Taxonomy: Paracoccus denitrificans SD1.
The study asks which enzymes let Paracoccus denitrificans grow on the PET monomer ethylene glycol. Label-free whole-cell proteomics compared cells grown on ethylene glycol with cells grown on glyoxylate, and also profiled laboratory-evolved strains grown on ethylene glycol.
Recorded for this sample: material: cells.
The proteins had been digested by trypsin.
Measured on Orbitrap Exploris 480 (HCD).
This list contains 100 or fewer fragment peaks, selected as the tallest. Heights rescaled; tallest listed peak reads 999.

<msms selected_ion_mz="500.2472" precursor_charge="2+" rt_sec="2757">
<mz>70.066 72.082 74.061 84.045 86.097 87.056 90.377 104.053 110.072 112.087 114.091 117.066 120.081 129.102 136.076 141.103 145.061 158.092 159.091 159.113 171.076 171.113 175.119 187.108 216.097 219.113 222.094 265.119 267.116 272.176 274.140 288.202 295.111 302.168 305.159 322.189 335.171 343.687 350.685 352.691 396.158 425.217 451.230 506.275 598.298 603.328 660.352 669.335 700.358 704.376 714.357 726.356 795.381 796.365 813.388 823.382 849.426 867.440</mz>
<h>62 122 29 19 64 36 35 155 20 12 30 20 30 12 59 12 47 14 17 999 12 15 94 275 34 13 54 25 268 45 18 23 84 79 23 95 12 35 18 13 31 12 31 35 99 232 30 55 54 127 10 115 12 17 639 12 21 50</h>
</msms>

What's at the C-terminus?
Arginine, i.e. R.

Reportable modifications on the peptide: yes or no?
Modifications to report: none.

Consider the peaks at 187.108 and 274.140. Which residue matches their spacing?
The peaks are 87.032 apart, matching serine (S) with residue mass 87.032.

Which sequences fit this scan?
SVSGAFEFR, secure, 99%

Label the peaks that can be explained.
V immonium at 72.08, E-18 immonium at 84.05, R-17 immonium at 112.09, internal SG-28 at 117.07, F immonium at 120.08, internal SG at 145.06, y1-17 at 158.09, a2 at 159.11, y1 at 175.12, b2 at 187.11, internal SGA at 216.10, internal AF at 219.11, b3 at 274.14, y2-17 at 305.16, y2 at 322.19, y5^2 at 335.17, y3 at 451.23, y4 at 598.30, y5 at 669.34, y6 at 726.36, y7-18 at 795.38, y7-17 at 796.37, y7 at 813.39

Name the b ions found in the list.
b2 and b3.

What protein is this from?
Glucans biosynthesis protein G (Pden_1314, A1B1M5), residues 251 to 259.